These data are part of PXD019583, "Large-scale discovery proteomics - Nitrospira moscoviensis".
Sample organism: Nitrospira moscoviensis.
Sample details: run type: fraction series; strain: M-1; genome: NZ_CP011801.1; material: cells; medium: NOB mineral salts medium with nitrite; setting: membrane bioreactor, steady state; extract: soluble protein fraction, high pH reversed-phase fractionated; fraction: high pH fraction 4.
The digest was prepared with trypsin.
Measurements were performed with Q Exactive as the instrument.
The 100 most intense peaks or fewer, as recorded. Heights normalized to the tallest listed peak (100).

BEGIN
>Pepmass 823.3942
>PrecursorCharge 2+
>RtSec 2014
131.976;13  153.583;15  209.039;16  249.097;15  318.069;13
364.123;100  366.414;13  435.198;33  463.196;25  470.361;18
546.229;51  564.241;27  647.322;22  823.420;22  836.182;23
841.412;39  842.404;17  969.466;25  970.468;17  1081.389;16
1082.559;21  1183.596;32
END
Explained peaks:
647.32 → y5
841.41 → y7
969.47 → y8
1082.56 → y9
249.10 → b2
364.12 → b3
463.20 → b4
564.24 → b5
1183.60 → b11
546.23 → b5-H2O
435.20 → a4
970.47 → y8 M+1
Interpretation: [Gln->pyro-Glu]-QHDVTLQGHAIQC[Carbamidomethyl]R - very strong
Mods: cyclisation to pyroglutamate on the N-terminus and carbamidomethylation on C13 | Theoretical neutral mass: 1644.7791 Da | Cleavages seen: 8 of 13 | Protein: Pyruvate carboxylase, subunit A (pycA, A0A0K2GAB2) | Protein positions: 349-362 | Taxon: Nitrospira moscoviensis | Measured neutral mass: 1644.774 Da | Residues whose order the peaks leave open: Q1-H2, G8-H9, A10-I11, Q12-R14